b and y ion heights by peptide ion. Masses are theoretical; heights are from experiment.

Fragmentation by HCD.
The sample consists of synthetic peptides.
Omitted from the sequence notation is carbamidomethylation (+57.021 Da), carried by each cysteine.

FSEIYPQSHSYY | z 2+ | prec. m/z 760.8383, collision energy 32
182.081 5 y1
235.108 24 b2
345.145 2 y2
364.150 55 b3
441.193 6 y7 2+
477.234 15 b4
522.725 3 y8 2+
569.235 20 y4
640.298 2 b5
656.267 22 y5
784.326 7 y6
881.379 100 y7
1044.442 44 y8
1157.526 6 y9
1286.569 3 y10
1373.601 2 y11

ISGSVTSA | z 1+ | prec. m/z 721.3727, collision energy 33
177.087 35 y2
201.123 76 b2
258.145 19 b3
278.135 40 y3
345.177 100 b4
444.245 17 b5
545.293 17 b6

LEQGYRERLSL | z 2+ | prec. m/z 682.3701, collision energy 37
132.102 3 y1
219.134 6 y2
243.134 10 b2
371.193 2 b3
488.319 4 y4
497.277 2 y8 2+
516.765 13 b8 2+
561.307 17 y9 2+
573.307 1 b9 2+
616.823 4 b10 2+
625.828 100 y10 2+
747.378 1 b6
876.421 3 b7

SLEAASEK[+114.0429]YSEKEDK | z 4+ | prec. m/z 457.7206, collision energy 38
147.113 51 y1
201.123 56 b2
262.140 65 y2
330.166 17 b3
368.180 7 y6 2+
391.182 30 y3
449.711 10 y7 2+
519.277 40 y4
570.780 26 y8 2+
648.320 24 y5
655.299 7 b11 2+
678.818 21 y10 2+
714.336 11 y11 2+
735.352 93 y6
898.415 100 y7
1140.553 10 y8

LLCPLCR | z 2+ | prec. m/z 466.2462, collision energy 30
175.119 7 y1
227.175 18 b2
273.147 9 y4 2+
335.150 7 y2
353.162 28 y5 2+
387.206 8 b3
448.234 9 y3
545.286 100 y4
705.317 84 y5
818.401 8 y6

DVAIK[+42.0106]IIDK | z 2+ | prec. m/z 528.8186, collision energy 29
147.113 7 y1
215.103 50 b2
262.140 10 y2
286.140 30 b3
329.710 2 y5 2+
375.224 11 y3
386.252 8 y6 2+
399.224 4 b4
421.771 20 y7 2+
488.308 16 y4
569.329 3 b5
658.413 60 y5
682.413 2 b6
771.497 34 y6
842.535 100 y7

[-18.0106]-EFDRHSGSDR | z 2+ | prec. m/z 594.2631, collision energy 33
175.119 100 y1
259.108 2 b2
290.146 3 y2
329.649 10 y6 2+
374.135 1 b3
377.178 1 y3
377.667 2 b6 2+
406.178 2 b7 2+
407.699 89 y7 2+
434.199 8 y4
449.694 2 b8 2+
465.213 4 y8 2+
507.207 18 b9 2+
521.231 21 y5
530.236 21 b4
658.290 29 y6
667.295 5 b5
754.327 4 b6
898.380 2 b8
1013.407 64 b9

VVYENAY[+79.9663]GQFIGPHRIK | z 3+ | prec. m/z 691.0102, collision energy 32
147.113 12 y1
199.144 39 b2
260.197 9 y2
354.219 9 y6 2+
416.298 8 y3
650.410 11 y5
698.350 20 y11 2+
707.431 70 y6
733.869 27 y12 2+
790.890 72 y13 2+
820.515 16 y7
855.412 33 y14 2+
936.943 100 y15 2+
967.584 22 y8
986.477 14 y16 2+
1152.664 17 y10
1395.693 9 y11

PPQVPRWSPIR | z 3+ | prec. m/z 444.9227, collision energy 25
175.119 3 y1
338.200 1 b6 2+
456.264 4 y7 2+
505.798 4 y8 2+
569.828 13 y9 2+
579.825 3 b10 2+
618.354 100 y10 2+
658.367 1 y5